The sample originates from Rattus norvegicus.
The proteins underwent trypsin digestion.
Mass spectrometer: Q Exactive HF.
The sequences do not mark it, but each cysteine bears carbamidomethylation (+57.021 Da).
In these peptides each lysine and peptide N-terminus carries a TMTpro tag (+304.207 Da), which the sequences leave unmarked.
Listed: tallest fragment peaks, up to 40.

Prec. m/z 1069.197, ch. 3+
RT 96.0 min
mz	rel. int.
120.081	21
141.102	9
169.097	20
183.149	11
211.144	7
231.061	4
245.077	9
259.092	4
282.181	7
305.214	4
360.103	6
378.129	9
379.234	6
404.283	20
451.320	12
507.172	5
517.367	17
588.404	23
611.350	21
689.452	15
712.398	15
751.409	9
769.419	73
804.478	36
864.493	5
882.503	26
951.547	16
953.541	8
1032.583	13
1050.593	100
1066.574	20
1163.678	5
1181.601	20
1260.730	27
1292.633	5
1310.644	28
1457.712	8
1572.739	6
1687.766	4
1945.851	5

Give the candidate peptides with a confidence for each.
VLATDFDDEFDDEEPLPAIGTCK - 99%

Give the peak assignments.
[(1050.593, "y7"), (769.419, "y4"), (804.478, "b5"), (1310.644, "b9"), (1260.730, "y9"), (882.503, "y5"), (588.404, "b3"), (611.350, "y2"), (120.081, "F immonium"), (1066.574, "b7"), (1181.601, "b8"), (169.097, "int(PA)"), (404.283, "b1"), (517.367, "b2"), (951.547, "b6"), (689.452, "b4"), (712.398, "y3"), (1032.583, "y7-H2O"), (451.320, "y1"), (183.149, "int(PL-CO)"), (245.077, "int(DE)"), (378.129, "int(DFD)"), (141.102, "int(PA-CO)"), (751.409, "y4-H2O"), (1457.712, "b10"), (953.541, "y6"), (282.181, "int(LPA)"), (211.144, "int(PL)"), (360.103, "int(DDE)"), (379.234, "int(PLPA)"), (1572.739, "b11"), (507.172, "int(FDDE)"), (864.493, "y5-H2O"), (1945.851, "b14"), (1292.633, "b9-H2O"), (1163.678, "y8"), (1687.766, "b12"), (231.061, "int(DD)"), (259.092, "int(EE)"), (305.214, "cleaved tag")]

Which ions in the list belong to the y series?
y1, y2, y3, y4, y5, y6, y7, y8 and y9.

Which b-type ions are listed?
b1, b2, b3, b4, b5, b6, b7, b8, b9, b10, b11, b12 and b14.

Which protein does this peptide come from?
Formin-binding protein 1 (Fnbp1, Q8R511), residues 533 to 555.

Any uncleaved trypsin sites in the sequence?
None.